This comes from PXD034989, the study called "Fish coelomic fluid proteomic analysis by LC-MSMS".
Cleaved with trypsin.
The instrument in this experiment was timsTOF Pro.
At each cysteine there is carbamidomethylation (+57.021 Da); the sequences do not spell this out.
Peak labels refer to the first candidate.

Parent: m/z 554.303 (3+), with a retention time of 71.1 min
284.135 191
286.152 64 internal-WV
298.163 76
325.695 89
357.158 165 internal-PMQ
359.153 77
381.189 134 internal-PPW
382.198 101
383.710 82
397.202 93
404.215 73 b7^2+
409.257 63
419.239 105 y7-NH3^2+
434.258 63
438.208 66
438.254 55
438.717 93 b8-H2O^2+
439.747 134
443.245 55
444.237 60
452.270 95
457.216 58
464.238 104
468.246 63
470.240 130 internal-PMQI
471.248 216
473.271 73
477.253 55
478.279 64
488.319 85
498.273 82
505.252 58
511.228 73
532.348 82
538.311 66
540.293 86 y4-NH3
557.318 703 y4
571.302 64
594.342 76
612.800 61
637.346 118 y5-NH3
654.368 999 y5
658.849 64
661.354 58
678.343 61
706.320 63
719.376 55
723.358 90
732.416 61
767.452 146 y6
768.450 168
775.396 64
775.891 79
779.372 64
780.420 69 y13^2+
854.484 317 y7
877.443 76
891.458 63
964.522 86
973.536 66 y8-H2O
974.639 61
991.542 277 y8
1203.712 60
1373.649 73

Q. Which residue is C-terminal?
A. Arginine (R).

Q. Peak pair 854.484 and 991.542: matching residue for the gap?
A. They sit 137.058 apart, and that matches histidine (H) (residue mass 137.059).

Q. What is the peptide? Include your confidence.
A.
1) TPMQIVHSLPPWVR (99%)

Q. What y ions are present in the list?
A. y4, y5, y6, y7, y8 and y13.

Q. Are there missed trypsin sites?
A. No.

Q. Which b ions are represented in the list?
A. b7.